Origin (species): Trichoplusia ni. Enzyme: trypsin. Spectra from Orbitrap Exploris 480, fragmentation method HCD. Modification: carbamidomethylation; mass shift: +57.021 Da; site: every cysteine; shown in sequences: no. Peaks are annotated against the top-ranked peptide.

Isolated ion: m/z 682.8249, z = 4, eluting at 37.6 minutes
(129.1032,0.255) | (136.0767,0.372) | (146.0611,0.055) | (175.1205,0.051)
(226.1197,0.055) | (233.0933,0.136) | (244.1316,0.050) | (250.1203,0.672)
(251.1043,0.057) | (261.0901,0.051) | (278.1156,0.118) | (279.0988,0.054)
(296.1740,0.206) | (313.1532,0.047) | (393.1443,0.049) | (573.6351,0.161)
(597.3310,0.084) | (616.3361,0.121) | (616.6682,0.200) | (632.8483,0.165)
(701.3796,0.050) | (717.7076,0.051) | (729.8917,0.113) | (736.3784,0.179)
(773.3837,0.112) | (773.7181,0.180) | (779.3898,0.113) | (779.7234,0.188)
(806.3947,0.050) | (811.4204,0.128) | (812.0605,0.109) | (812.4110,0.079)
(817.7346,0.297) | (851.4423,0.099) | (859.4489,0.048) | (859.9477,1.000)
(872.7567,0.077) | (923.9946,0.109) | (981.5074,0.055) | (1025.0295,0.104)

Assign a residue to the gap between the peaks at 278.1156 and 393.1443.
The gap is 115.0287, which matches aspartate (D), residue mass 115.0269.

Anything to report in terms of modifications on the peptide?
The answer is no.

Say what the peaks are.
859.9477 (y15 2+), 250.1203 (a2), 136.0767 (Imm-Y), 817.7346 (y22 3+), 296.1740 (y4 2+), 616.6682 (y16 3+ isotope), 779.7234 (y21 3+ isotope), 736.3784 (y20 3+), 632.8483 (y11 2+), 573.6351 (y15 3+), 811.4204 (y14 2+), 616.3361 (y16 3+), 278.1156 (b2), 779.3898 (y21 3+), 729.8917 (y13 2+), 923.9946 (y16 2+), 1025.0295 (y18 2+), 851.4423 (y15-NH3 2+), 597.3310 (y10 2+), 251.1043 (YD-CO internal), 981.5074 (y17 2+), 279.0988 (YD internal), 261.0901 (b2-NH3), 175.1205 (y1), 701.3796 (y12 2+), 244.1316 (DK internal), 393.1443 (b3), 859.4489 (y7-NH3)

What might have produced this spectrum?
NYDEGTSDKPYGHAFVAGIDRYPR [high, 99%]

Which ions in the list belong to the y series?
y1, y4, y10, y11, y12, y13, y14, y15, y16, y17, y18, y20, y21 and y22.

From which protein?
60S ribosomal protein L27 (LOC113502118, A0A7E5WF28), residues 28 to 51.

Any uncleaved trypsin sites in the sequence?
1 left uncut: after R21.

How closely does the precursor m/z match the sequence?
The error is +1.0 ppm, given a calculated m/z of 682.8242.